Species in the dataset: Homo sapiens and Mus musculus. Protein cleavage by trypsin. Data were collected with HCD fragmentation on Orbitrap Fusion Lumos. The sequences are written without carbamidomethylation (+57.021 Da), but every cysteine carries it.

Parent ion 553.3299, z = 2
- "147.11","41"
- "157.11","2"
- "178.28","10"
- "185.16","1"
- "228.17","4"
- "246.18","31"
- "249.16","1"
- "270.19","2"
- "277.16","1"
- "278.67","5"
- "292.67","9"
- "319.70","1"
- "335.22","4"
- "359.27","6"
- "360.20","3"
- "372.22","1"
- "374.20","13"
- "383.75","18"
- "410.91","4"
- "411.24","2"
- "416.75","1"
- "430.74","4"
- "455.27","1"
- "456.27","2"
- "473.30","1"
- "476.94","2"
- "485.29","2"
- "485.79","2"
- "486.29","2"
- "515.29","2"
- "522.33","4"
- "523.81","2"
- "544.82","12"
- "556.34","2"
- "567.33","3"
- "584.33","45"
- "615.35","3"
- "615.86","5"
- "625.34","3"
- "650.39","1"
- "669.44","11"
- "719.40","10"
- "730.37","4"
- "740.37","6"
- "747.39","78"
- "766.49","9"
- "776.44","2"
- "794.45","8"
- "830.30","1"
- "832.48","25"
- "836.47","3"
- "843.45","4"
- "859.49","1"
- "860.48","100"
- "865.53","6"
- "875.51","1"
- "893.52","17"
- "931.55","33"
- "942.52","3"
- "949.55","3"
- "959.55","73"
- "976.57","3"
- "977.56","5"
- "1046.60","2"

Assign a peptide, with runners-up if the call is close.
RLWQYLVK
Probability correct: 0.99

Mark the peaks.
m/z 147.11: y1
m/z 228.17: y2-H2O
m/z 246.18: y2
m/z 249.16: int. YL-CO
m/z 270.19: b2
m/z 277.16: int. YL
m/z 292.67: b4²⁺
m/z 359.27: y3
m/z 374.20: b5²⁺
m/z 430.74: b6²⁺
m/z 456.27: b3
m/z 522.33: y4
m/z 544.82: precursor-NH3²⁺
m/z 556.34: a4
m/z 584.33: b4
m/z 650.39: y5
m/z 719.40: a5
m/z 730.37: b5-NH3
m/z 747.39: b5
m/z 832.48: a6
m/z 836.47: y6
m/z 843.45: b6-NH3
m/z 860.48: b6
m/z 931.55: a7
m/z 942.52: b7-NH3
m/z 949.55: y7
m/z 959.55: b7

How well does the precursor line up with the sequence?
The calculated m/z equals 553.3295; accordingly, the error equals +0.8 ppm.

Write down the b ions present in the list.
b2, b3, b4, b5, b6 and b7.

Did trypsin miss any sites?
1: after R1.